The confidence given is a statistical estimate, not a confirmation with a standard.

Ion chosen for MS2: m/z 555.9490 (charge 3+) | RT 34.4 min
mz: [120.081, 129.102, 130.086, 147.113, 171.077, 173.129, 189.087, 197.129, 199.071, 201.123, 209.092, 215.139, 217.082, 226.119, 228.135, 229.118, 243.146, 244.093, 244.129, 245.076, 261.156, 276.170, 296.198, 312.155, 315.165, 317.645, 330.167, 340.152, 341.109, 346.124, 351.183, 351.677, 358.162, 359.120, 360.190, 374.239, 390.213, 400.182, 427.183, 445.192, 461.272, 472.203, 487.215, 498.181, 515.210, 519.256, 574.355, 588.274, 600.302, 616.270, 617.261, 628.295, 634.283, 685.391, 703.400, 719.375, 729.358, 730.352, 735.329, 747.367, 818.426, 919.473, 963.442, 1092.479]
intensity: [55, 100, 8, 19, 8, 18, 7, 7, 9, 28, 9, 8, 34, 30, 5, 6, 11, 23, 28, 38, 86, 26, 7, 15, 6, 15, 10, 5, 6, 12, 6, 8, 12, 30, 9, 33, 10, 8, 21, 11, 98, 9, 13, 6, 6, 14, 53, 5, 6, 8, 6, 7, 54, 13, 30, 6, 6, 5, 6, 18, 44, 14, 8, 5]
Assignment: FKNEDLTDELSLNK 0.99
Modifications: none | Elemental formula: C72H116N18O27 | Error: -0.3 ppm | Observed mass: 1664.825 Da
Peak assignments:
| m/z | ion |
|---|---|
| 120.081 | imm(F) |
| 129.102 | y1-H2O |
| 130.086 | y1-NH3 |
| 147.113 | y1 |
| 173.129 | internal LS-CO |
| 189.087 | internal TD-CO |
| 197.129 | internal LT-H2O |
| 199.071 | internal TD-H2O |
| 201.123 | internal LS |
| 215.139 | internal LT |
| 217.082 | internal TD |
| 228.135 | internal LN |
| 229.118 | internal DL |
| 243.146 | y2-H2O |
| 244.093 | internal NE |
| 244.129 | y2-NH3 |
| 245.076 | internal ED |
| 261.156 | y2 |
| 276.170 | b2 |
| 312.155 | internal DLT-H2O |
| 315.165 | internal SLN |
| 317.645 | b5^2 |
| 330.167 | internal DLT |
| 340.152 | internal EDL-H2O |
| 341.109 | internal NED-H2O |
| 346.124 | internal TDE |
| 358.162 | internal EDL |
| 359.120 | internal NED |
| 374.239 | y3 |
| 390.213 | b3 |
| 445.192 | internal DLTD |
| 461.272 | y4 |
| 472.203 | internal NEDL |
| 487.215 | internal KNED |
| 519.256 | b4 |
| 574.355 | y5 |
| 616.270 | b5-H2O |
| 617.261 | b5-NH3 |
| 634.283 | b5 |
| 685.391 | y6-H2O |
| 703.400 | y6 |
| 719.375 | a6 |
| 729.358 | b6-H2O |
| 747.367 | b6 |
| 818.426 | y7 |
| 919.473 | y8 |
| 963.442 | b8 |
| 1092.479 | b9 |

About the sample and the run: Sample conditions: run type: standard. MS/MS fragmentation: HCD. These are synthetic peptides, not a digest.